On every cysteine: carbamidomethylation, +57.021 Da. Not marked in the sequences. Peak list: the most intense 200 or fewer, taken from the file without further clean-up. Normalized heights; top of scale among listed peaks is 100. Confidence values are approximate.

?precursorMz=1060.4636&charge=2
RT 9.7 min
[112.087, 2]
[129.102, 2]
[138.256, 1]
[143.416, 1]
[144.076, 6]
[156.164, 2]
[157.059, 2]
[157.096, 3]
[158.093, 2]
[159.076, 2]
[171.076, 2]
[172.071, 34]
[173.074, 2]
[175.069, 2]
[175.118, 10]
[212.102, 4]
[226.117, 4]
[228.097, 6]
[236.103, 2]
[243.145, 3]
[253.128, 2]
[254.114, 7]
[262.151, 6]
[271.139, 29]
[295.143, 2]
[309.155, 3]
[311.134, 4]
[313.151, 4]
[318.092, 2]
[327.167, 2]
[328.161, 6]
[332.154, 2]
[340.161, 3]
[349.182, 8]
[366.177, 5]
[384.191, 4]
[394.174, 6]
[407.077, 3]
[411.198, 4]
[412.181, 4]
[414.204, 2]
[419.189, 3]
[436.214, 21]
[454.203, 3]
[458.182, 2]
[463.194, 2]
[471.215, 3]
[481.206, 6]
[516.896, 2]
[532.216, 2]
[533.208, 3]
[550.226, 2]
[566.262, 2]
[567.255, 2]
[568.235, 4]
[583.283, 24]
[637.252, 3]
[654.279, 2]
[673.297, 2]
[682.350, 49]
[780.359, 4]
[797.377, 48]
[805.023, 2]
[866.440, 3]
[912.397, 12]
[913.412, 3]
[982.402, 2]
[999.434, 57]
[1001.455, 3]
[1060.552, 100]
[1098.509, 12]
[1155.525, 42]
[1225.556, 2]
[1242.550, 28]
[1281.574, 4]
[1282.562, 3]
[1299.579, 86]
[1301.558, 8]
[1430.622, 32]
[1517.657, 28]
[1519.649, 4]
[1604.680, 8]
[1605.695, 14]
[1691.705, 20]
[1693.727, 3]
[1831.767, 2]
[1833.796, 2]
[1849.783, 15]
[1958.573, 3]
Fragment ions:
175.118  y(1)
262.151  y(2)
349.182  y(3)
436.214  y(4)
583.283  y(5)
682.350  y(6)
797.377  y(7)
912.397  y(8)
999.434  y(9)
1098.509  y(10)
1155.525  y(11)
1242.550  y(12)
1299.579  y(13)
1430.622  y(14)
1517.657  y(15)
1604.680  y(16)
1691.705  y(17)
1849.783  y(19)
172.071  b(2)
271.139  b(3)
328.161  b(4)
158.093  y(1)-NH3
332.154  y(3)-NH3
419.189  y(4)-NH3
982.402  y(9)-NH3
1281.574  y(13)-H2O
1282.562  y(13)-NH3
1831.767  y(19)-H2O
253.128  b(3)-H2O
254.114  b(3)-NH3
311.134  b(4)-NH3
411.198  b(5)-H2O
412.181  b(5)-NH3
144.076  a(2)
243.145  a(3)
129.102  int(GV-CO)
157.059  int(SS-H2O)
157.096  int(GV)
159.076  int(GT)
175.069  int(SS)
318.092  int(SDD)
112.087  immonium R-NH3
173.074  b(2) isotope
1605.695  y(16) isotope
Interpretation: NGVGTSSSMGSGVSDDVFSSSR
Est. probability: 0.99
Elemental formula: C83H134N26O37S | Calculated monoisotopic mass: 2118.9124 Da | Error: +0.1 ppm | Share of listed intensity explained: 74% | Cleavages seen: 20 of 21 | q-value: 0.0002 | Observed mass: 2118.913 Da | Stretches of unproven order: N1-G2

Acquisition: Experimental condition: material: cells. The proteins underwent trypsin digestion. Spectrometer: Orbitrap Fusion Lumos.